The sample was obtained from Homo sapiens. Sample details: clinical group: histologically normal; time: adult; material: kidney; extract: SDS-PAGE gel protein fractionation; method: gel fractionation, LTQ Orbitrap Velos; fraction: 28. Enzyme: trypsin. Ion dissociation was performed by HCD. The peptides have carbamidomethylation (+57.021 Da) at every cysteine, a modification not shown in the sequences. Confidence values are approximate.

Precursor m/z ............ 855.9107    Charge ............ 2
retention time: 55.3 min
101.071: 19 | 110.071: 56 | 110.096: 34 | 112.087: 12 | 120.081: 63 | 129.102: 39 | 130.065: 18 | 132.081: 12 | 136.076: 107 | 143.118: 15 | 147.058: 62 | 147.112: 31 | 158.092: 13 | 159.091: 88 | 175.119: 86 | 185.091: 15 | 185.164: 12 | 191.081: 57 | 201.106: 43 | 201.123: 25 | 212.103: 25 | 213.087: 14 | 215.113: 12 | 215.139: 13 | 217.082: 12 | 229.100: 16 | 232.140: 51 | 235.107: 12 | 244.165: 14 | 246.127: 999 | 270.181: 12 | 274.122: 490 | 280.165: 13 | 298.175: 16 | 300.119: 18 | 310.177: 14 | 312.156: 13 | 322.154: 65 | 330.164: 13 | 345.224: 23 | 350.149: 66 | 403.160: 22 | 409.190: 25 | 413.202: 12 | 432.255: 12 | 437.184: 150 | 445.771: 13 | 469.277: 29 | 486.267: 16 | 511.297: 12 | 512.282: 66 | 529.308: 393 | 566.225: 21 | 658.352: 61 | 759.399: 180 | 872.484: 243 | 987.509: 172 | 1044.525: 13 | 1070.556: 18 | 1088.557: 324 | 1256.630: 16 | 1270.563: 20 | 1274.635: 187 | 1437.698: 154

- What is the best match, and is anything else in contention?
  {"(carb)-MVYWTDITEPSIGR": 0.99}

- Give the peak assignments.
  - 112.09: immonium R-NH3
- 136.08: immonium Y
- 147.06: a1
- 158.09: y1-NH3
- 159.09: immonium W
- 175.12: y1
- 185.09: int PS
- 201.12: int SI
- 215.11: y2-NH3
- 215.14: int IT
- 217.08: int TD
- 232.14: y2
- 246.13: a2
- 274.12: b2
- 280.17: int PSI-H2O
- 298.18: int PSI
- 312.16: int TDI-H2O
- 322.15: int YW-CO
- 330.16: int TDI
- 345.22: y3
- 350.15: int YW
- 403.16: int WTD
- 409.19: a3
- 432.26: y4
- 437.18: b3
- 511.30: y5-H2O
- 512.28: y5-NH3
- 529.31: y5
- 566.23: int YWTD
- 658.35: y6
- 759.40: y7
- 872.48: y8
- 987.51: y9
- 1088.56: y10
- 1256.63: y11-H2O
- 1274.64: y11
- 1437.70: y12

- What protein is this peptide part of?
  Nidogen-1 (NID1, P14543), residues 991 to 1004.